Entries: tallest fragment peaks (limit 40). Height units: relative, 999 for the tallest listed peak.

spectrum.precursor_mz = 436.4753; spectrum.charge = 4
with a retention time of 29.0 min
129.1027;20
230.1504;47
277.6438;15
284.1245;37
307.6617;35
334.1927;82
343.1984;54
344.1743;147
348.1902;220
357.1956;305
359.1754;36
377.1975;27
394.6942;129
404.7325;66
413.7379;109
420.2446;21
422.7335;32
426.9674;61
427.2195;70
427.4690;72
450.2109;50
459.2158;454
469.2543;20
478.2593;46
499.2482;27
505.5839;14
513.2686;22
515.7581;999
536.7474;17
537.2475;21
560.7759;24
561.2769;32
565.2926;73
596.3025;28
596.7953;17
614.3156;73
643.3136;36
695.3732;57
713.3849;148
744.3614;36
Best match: LAAEKEALEQVAEEGR - 60%; or something else - 40%
Annotation:
348.1902: b7-H2O++
357.1956: b7++
394.6942: y7++
404.7325: b8-H2O++
413.7379: b8++
450.2109: y8-H2O++
459.2158: y8++
469.2543: b9-H2O++
478.2593: b9++
515.7581: y9++
643.3136: y6-NH3
695.3732: b7-H2O
713.3849: b7
744.3614: y13++

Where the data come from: The sample comes from Homo sapiens. Recorded for this sample: treatment: DSSO cross-linking. Protease: trypsin. Mass spectrometer Orbitrap Fusion ETD, fragmentation CID.